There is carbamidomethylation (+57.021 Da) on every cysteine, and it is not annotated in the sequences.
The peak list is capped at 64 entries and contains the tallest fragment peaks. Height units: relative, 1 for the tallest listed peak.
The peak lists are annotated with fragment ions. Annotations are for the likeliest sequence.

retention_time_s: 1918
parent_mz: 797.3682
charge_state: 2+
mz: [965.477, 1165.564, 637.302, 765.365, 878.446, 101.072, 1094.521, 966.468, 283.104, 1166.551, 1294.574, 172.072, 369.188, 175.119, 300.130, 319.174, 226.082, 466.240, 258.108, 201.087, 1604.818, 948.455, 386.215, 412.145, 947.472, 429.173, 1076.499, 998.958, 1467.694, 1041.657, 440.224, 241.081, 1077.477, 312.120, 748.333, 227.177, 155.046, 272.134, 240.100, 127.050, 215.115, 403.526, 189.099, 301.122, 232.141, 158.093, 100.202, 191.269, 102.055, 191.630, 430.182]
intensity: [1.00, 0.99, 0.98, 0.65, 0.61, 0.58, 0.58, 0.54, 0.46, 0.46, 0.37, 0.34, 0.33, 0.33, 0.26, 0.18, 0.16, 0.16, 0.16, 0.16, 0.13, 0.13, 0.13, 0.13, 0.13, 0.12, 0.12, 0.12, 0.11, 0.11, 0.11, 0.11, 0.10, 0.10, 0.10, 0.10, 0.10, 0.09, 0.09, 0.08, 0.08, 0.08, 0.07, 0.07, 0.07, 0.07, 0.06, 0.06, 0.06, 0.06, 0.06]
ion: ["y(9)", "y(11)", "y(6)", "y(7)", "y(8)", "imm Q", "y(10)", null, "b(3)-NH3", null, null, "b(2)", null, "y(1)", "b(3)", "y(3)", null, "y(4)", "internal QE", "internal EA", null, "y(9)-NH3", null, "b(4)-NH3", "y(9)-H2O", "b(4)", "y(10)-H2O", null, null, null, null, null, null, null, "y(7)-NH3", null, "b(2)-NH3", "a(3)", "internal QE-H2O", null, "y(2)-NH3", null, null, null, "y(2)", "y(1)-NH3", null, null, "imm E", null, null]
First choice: GNQEAESLQGNFSGR (secure)
Calculated mass: 1592.7179 Da
Precursor mass error: +2.5 ppm
Bond coverage: 12 of 14
Protein match: ABC transporter periplasmic substrate-binding protein (TPE_0248, S6A7V5)
Position in protein: 55-69
Order taken from the database: G1-N2, G10-N11

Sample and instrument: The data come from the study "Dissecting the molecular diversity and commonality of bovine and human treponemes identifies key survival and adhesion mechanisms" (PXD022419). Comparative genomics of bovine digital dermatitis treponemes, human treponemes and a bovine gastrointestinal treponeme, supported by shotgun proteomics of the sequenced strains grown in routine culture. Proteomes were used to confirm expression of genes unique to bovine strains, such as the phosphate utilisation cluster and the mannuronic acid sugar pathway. Experimental condition: organism: Treponema pedis; material: cell pellet. The peptides result from digestion with trypsin. MS instrument: Q Exactive.